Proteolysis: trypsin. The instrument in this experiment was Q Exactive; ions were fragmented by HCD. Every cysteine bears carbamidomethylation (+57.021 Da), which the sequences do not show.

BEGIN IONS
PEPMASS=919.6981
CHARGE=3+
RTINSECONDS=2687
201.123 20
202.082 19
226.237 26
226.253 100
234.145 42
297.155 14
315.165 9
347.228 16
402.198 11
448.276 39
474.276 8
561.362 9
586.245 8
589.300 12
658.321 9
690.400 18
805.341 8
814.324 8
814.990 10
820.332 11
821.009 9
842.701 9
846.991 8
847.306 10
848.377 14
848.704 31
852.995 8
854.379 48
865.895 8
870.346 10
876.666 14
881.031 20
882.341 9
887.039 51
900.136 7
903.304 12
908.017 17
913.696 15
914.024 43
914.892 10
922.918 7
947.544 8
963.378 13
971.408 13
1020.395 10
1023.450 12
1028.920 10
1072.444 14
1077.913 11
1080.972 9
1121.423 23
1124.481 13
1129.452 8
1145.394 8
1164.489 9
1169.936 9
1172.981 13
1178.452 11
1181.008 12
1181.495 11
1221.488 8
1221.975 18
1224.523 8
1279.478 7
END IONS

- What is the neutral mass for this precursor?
  Mass (neutral) 2756.072 Da, computed as (m/z − 1.00728) × 3.

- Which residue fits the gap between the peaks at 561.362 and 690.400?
  Peak-to-peak difference 129.038; matches glutamate (E), residue mass 129.043.

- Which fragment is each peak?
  {"234.15": "y2 +SK", "347.23": "y3 +I", "448.28": "y4 +T", "561.36": "y5 +I", "690.40": "y6 +E", "947.54": "y8 +EK", "474.28": "y8^2", "589.30": "y10^2 +DD", "870.35": "y14^2", "963.38": "y16^2 +GE", "1020.40": "y17^2 +N", "1077.91": "y18^2 +D", "1121.42": "y19^2 +S", "1178.45": "y20^2 +N", "1221.98": "y21^2 +S", "853.00": "y22^3 +N", "201.12": "b2 +LS", "315.17": "b3 +N", "402.20": "b4 +S", "971.41": "y17-H3PO4^2", "1028.92": "y18-H3PO4^2", "1072.44": "y19-H3PO4^2", "1129.45": "y20-H3PO4^2", "1169.94": "y20-NH3^2", "1172.98": "y21-H3PO4^2", "297.16": "b3-H2O", "586.25": "b6-NH3", "814.32": "b8-H2O", "887.04": "parent-H3PO4^3", "913.70": "parent-H2O^3", "914.02": "parent-NH3^3", "202.08": "SN internal"}

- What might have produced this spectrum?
  LSNSNSDNGENNS(+79.97)S(+79.97)DDEKEITISK - almost certain, 99%